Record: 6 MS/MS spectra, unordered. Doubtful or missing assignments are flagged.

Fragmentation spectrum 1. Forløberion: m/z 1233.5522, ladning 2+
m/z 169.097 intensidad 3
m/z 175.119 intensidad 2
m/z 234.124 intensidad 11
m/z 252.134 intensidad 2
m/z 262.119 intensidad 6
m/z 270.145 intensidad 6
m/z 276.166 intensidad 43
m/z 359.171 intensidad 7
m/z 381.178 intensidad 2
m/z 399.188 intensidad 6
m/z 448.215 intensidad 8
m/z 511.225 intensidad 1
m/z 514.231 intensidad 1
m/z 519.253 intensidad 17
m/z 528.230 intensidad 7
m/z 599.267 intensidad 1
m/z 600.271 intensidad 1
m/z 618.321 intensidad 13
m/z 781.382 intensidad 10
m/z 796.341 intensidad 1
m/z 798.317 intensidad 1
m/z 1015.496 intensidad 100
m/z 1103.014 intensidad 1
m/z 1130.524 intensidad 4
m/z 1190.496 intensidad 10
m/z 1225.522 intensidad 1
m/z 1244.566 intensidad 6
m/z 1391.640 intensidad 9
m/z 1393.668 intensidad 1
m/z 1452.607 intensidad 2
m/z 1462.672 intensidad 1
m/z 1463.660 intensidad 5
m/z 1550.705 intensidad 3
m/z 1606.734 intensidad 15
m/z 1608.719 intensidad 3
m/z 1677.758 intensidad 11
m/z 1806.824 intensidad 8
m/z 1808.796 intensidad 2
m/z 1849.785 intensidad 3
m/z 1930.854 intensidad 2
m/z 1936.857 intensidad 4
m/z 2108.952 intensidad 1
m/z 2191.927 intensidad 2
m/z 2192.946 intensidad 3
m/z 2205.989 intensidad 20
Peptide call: NFPATEEAGSAFNDPHYVAGN[+0.9840]TR (confident, 99%)
Error: +0.6 ppm
Peak labels:
| m/z | ion |
|---|---|
| 169.097 | internal PA |
| 175.119 | y1 |
| 234.124 | a2 |
| 252.134 | internal PAT-H2O |
| 262.119 | b2 |
| 270.145 | internal PAT |
| 276.166 | y2 |
| 359.171 | b3 |
| 399.188 | internal PATE |
| 448.215 | y4 |
| 514.231 | b5-NH3 |
| 519.253 | y5 |
| 528.230 | internal PATEE |
| 599.267 | internal PATEEA |
| 618.321 | y6 |
| 781.382 | y7 |
| 1015.496 | y9 |
| 1130.524 | y10 |
| 1244.566 | y11 |
| 1391.640 | y12 |
| 1462.672 | y13 |
| 1606.734 | y15 |
| 1677.758 | y16 |

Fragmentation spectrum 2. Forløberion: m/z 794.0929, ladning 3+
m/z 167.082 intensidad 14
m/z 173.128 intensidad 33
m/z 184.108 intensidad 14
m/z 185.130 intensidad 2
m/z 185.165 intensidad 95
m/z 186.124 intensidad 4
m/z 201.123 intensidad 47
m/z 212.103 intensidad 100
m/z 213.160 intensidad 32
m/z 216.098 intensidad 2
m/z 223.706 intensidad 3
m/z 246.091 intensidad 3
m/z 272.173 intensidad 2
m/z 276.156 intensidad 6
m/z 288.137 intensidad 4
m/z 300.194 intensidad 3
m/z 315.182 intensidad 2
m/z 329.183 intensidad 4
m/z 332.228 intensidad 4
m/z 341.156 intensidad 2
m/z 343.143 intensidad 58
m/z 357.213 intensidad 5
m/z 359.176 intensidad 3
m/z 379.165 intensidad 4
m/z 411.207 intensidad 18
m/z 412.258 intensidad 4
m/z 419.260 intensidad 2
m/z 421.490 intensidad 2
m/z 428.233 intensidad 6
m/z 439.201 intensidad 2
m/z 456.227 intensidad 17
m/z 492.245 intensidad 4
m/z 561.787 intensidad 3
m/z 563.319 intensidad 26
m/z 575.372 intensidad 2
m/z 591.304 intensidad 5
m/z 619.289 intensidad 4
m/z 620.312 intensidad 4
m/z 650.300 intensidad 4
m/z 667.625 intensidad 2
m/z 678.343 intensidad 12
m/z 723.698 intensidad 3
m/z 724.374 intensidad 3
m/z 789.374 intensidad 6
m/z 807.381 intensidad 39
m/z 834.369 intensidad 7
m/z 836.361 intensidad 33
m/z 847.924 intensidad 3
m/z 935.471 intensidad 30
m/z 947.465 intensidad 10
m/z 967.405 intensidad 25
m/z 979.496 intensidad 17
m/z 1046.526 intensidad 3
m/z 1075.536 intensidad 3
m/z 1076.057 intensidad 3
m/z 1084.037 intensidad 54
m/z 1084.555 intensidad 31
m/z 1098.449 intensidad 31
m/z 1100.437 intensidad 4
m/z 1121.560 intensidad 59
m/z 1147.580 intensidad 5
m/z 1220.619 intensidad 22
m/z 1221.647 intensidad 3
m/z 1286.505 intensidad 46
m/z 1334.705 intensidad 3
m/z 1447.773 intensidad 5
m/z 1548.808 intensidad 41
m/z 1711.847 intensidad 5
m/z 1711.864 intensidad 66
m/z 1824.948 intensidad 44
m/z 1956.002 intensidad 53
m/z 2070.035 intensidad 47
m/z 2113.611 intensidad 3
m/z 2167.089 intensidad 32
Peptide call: LVPNMLYTNLVWKEDGSSGKK isolated at M+1 (fairly confident, 90%)
Peak labels:
| m/z | ion |
|---|---|
| 184.108 | internal PN-CO |
| 185.165 | a2 |
| 186.124 | internal GK |
| 212.103 | internal PN |
| 213.160 | b2 |
| 216.098 | internal TN |
| 246.091 | internal NM |
| 315.182 | internal WK |
| 329.183 | internal TNL |
| 332.228 | y3 |
| 343.143 | internal PNM |
| 359.176 | internal NML |
| 419.260 | y4 |
| 456.227 | internal PNML |
| 492.245 | internal LYTN |
| 563.319 | y6 |
| 619.289 | internal PNMLY |
| 678.343 | y7 |
| 724.374 | y13^2+ |
| 789.374 | y8-H2O |
| 807.381 | y8 |
| 847.924 | y15-NH3^2+ |
| 935.471 | y9 |
| 1046.526 | b9 |
| 1075.536 | y19-NH3^2+ |
| 1084.037 | y19^2+ |
| 1121.560 | y10 |
| 1220.619 | y11 |
| 1447.773 | y13 |
| 1548.808 | y14 |
| 1711.864 | y15 |
| 1824.948 | y16 |
| 1956.002 | y17 |
| 2070.035 | y18 |
| 2167.089 | y19 |

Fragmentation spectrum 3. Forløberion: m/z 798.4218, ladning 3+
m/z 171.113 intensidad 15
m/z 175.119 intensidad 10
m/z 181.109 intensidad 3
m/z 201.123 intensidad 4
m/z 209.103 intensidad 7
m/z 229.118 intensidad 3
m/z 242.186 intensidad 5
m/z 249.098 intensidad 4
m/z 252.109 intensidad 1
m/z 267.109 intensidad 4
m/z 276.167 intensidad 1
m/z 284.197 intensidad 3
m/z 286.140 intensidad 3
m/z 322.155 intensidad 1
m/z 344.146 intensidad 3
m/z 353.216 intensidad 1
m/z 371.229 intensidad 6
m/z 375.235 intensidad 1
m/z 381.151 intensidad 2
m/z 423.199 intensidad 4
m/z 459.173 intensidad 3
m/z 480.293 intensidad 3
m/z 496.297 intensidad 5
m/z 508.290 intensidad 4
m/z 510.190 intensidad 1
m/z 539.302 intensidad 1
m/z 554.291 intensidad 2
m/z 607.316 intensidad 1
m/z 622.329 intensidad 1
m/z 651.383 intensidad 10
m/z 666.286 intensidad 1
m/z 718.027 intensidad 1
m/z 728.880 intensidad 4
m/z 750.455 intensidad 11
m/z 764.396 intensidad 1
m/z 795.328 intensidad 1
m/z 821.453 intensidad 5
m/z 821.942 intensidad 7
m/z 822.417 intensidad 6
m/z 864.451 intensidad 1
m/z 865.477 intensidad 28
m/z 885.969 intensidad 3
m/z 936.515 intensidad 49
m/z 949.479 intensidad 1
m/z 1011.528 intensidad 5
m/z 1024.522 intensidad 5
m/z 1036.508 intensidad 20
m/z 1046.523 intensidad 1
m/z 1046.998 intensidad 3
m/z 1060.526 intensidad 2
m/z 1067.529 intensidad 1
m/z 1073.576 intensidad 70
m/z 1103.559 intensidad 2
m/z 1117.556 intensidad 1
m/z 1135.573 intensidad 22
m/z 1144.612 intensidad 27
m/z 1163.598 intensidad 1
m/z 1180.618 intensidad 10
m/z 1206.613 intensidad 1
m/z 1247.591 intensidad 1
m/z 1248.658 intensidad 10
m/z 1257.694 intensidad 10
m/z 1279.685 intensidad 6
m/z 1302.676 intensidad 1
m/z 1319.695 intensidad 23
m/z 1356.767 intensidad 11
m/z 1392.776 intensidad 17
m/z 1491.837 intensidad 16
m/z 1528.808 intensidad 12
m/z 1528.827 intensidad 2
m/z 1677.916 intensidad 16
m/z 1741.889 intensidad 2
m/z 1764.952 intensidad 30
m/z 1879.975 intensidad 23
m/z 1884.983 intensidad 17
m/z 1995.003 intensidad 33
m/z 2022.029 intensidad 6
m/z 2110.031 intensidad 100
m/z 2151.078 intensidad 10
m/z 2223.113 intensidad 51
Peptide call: IKEHNELGDVLAHADVLYVTR isolated at M+1 (fairly confident, 90%)
Peak labels:
| m/z | ion |
|---|---|
| 171.113 | internal LG |
| 175.119 | y1 |
| 181.109 | internal AH-CO |
| 201.123 | internal VT |
| 209.103 | internal AH |
| 242.186 | b2 |
| 249.098 | internal EH-H2O |
| 252.109 | internal HN |
| 267.109 | internal EH |
| 276.167 | y2 |
| 284.197 | internal VLA |
| 286.140 | internal LGD |
| 353.216 | b3-H2O |
| 371.229 | b3 |
| 375.235 | y3 |
| 381.151 | internal EHN |
| 423.199 | internal HADV |
| 480.293 | a4 |
| 508.290 | b4 |
| 510.190 | internal EHNE |
| 622.329 | b5 |
| 651.383 | y5 |
| 728.880 | b13^2+ |
| 750.455 | y6 |
| 764.396 | b14^2+ |
| 821.453 | y15^2+ |
| 864.451 | b7 |
| 865.477 | y7 |
| 885.969 | y16^2+ |
| 936.515 | y8 |
| 1011.528 | y18^2+ |
| 1036.508 | b9 |
| 1067.529 | y19-NH3^2+ |
| 1073.576 | y9 |
| 1117.556 | b10-H2O |
| 1135.573 | b10 |
| 1144.612 | y10 |
| 1248.658 | b11 |
| 1257.694 | y11 |
| 1302.676 | b12-NH3 |
| 1319.695 | b12 |
| 1356.767 | y12 |
| 1528.808 | y14 |
| 1741.889 | b16 |
| 1884.983 | y17 |
| 2022.029 | y18 |
| 2151.078 | y19 |

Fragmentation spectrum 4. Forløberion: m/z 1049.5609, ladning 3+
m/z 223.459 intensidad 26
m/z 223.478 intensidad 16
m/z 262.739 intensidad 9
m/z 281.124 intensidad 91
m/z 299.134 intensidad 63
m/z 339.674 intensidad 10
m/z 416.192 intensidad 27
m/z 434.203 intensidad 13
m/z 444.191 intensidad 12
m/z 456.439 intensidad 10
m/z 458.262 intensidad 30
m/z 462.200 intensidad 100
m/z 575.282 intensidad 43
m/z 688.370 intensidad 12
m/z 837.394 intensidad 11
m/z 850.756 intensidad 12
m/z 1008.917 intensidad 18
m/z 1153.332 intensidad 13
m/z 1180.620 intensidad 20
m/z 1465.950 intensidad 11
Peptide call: [+43.0058]-PTGYILVNC[+57.0215]TLGSEEKIISEISKLPDVK (tentative, 40%)
Peak labels:
| m/z | ion |
|---|---|
| 281.124 | b3-H2O |
| 299.134 | b3 |
| 434.203 | a4 |
| 444.191 | b4-H2O |
| 458.262 | y4 |
| 462.200 | b4 |
| 575.282 | b5 |
| 688.370 | b6 |
| 1180.620 | y21^2+ |

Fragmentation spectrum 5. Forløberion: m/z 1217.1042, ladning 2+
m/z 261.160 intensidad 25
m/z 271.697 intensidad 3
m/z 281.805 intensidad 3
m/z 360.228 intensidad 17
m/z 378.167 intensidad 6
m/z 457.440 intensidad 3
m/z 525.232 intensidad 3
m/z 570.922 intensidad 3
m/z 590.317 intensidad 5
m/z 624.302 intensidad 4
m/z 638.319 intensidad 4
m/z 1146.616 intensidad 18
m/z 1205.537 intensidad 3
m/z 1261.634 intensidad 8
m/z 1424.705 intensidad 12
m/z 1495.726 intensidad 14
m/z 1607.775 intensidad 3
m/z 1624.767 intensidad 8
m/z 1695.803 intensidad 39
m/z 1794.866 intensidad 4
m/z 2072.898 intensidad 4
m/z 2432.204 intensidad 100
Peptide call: IFVYDVAEAYDLGTREKGDSAL isolated at M+1 (fairly confident, 90%)
Peak labels:
| m/z | ion |
|---|---|
| 261.160 | b2 |
| 360.228 | b3 |
| 378.167 | internal VYD |
| 525.232 | internal FVYD |
| 590.317 | y6 |
| 638.319 | b5 |
| 1146.616 | y11 |
| 1261.634 | y12 |
| 1424.705 | y13 |
| 1495.726 | y14 |
| 1607.775 | y15-NH3 |
| 1624.767 | y15 |
| 1695.803 | y16 |
| 1794.866 | y17 |
| 2432.204 | p |

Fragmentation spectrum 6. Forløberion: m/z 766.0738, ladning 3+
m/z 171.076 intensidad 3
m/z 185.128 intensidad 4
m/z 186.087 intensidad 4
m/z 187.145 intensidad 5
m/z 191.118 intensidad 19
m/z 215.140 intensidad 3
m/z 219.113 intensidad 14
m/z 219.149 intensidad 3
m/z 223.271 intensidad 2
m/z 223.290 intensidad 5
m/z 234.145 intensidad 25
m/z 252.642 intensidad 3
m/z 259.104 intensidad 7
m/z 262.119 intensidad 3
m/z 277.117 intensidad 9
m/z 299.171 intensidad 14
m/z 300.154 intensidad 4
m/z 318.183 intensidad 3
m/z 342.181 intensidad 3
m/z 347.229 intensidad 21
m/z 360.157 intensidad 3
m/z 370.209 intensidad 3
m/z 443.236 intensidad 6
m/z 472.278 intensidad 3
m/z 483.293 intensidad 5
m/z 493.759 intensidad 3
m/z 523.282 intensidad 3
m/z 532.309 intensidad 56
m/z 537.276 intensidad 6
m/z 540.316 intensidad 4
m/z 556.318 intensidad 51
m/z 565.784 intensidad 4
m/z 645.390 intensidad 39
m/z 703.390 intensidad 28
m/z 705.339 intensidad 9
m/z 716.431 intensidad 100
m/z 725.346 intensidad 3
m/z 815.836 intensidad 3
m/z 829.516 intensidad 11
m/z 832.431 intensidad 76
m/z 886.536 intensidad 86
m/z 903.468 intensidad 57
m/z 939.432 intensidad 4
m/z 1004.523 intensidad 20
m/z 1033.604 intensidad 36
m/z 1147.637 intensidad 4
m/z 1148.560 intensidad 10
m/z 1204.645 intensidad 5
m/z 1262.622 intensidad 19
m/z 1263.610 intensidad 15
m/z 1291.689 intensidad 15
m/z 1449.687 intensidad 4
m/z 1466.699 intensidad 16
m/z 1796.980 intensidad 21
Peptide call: RGQTIFEATSGNFGIALGQISK isolated at M+1 (confident, 99%)
Peak labels:
| m/z | ion |
|---|---|
| 185.128 | internal IA |
| 186.087 | internal GQ |
| 187.145 | internal TI-CO |
| 215.140 | internal TI |
| 234.145 | y2 |
| 259.104 | internal SGN |
| 262.119 | internal NF |
| 277.117 | internal FE |
| 299.171 | internal LGQ |
| 318.183 | internal FGI |
| 347.229 | y3 |
| 370.209 | internal ALGQ |
| 443.236 | b4 |
| 493.759 | b9-H2O^2+ |
| 532.309 | y5 |
| 537.276 | b10-H2O^2+ |
| 556.318 | b5 |
| 565.784 | b11-H2O^2+ |
| 645.390 | y6 |
| 703.390 | b6 |
| 705.339 | b13^2+ |
| 716.431 | y7 |
| 725.346 | b14-NH3^2+ |
| 829.516 | y8 |
| 832.431 | b7 |
| 886.536 | y9 |
| 903.468 | b8 |
| 1004.523 | b9 |
| 1033.604 | y10 |
| 1147.637 | y11 |
| 1148.560 | b11 |
| 1262.622 | b12 |
| 1291.689 | y13 |
| 1449.687 | b14-NH3 |
| 1466.699 | b14 |

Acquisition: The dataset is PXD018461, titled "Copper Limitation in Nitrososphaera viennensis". The origin of the sample is Nitrososphaera viennensis EN76. The enzyme used for digestion was trypsin. Which instrument? Q Exactive Plus. Charge deconvolution was applied to those fragments whose charge was readable.